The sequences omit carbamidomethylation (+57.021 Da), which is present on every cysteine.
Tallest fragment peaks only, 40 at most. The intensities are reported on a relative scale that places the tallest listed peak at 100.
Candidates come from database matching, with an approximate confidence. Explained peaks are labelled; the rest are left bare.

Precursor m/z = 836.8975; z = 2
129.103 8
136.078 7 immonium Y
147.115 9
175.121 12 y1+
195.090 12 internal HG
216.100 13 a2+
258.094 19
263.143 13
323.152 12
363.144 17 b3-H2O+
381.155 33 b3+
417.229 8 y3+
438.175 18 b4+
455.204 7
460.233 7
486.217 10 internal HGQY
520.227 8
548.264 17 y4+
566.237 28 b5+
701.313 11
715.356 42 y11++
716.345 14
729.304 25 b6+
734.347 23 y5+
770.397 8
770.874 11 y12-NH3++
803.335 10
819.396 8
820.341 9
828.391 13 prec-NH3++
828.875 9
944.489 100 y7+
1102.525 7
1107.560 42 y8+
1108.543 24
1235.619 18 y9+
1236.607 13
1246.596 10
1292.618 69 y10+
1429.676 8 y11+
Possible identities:
1) DQHGQYPIWMNQR (99%)
Modified residues: none
Chemical formula: C73H105N23O21S
Theoretical neutral mass: 1671.7576 Da
Matched intensity: 72%
Bond coverage: 9 of 12
Protein: Protein LLP homolog (LLPH, Q9BRT6)
Protein's organism: Homo sapiens
Measured neutral mass: 1671.780 Da
Order not shown by the fragments: D1-Q2, P7-I8, N11-Q12

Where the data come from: This one is from Homo sapiens. Experimental condition: strain: HK-2; material: cells; treatment: sodium oxalate. Cleaved with trypsin. The instrument in this experiment was Q Exactive; ions were fragmented by HCD.